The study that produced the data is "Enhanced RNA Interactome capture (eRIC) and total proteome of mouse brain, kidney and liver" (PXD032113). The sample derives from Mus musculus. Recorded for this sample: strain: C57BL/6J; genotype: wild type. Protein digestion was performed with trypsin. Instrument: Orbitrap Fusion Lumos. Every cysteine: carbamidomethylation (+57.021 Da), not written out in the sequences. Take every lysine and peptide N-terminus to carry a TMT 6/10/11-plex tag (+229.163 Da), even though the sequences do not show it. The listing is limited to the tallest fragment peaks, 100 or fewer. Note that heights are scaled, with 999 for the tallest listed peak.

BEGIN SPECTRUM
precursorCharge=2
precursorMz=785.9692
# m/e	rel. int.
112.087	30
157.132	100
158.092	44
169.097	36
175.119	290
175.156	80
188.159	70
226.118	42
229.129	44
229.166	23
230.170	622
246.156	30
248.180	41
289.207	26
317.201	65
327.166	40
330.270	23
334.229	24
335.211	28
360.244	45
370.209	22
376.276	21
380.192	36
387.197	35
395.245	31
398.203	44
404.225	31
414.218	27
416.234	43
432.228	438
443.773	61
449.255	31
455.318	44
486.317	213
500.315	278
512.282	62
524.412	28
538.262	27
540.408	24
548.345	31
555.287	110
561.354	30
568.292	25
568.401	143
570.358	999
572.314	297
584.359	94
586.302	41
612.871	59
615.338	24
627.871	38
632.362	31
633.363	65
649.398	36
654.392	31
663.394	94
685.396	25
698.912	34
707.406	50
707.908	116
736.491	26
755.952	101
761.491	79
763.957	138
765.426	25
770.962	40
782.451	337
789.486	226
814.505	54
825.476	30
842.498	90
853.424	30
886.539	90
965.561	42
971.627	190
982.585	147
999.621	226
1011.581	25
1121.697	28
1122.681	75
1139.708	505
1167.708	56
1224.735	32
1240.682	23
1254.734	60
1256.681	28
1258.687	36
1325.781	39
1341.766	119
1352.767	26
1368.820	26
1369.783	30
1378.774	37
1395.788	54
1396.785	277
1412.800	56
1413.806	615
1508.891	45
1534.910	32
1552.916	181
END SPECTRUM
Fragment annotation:
* 112.087 = imm. R-NH3
* 158.092 = y1-NH3
* 169.097 = internal-PA
* 175.119 = y1
* 226.118 = internal-PAG
* 229.129 = y2-NH3
* 230.170 = whole tag
* 246.156 = y2
* 289.207 = a1
* 317.201 = b1
* 327.166 = internal-PAGT
* 387.197 = y4-NH3
* 398.203 = internal-PAGTA
* 404.225 = y4
* 414.218 = b2-H2O
* 432.228 = b2
* 455.318 = internal-KP
* 500.315 = b5^2
* 555.287 = y6-NH3
* 561.354 = y9-H2O^2
* 568.401 = internal-KPI
* 570.358 = y9^2
* 572.314 = y6
* 584.359 = b7^2
* 612.871 = b8^2
* 627.871 = y10^2
* 654.392 = b9-H2O^2
* 663.394 = b9^2
* 685.396 = y7
* 698.912 = b10^2
* 761.491 = a3
* 765.426 = y8-NH3
* 782.451 = y8
* 789.486 = b3
* 886.539 = b4
* 971.627 = a5
* 999.621 = b5
* 1121.697 = y9-H2O
* 1122.681 = y9-NH3
* 1139.708 = y9
* 1167.708 = b7
* 1224.735 = b8
* 1254.734 = y10
* 1325.781 = b9
Match: SDKPIPAGTAR (99%)
Molecular formula: C63[13C]8H121N17[15N]2O20 | Matched intensity: 62% | Organism: Mus musculus | Order not fixed by the main ion series: P6-A7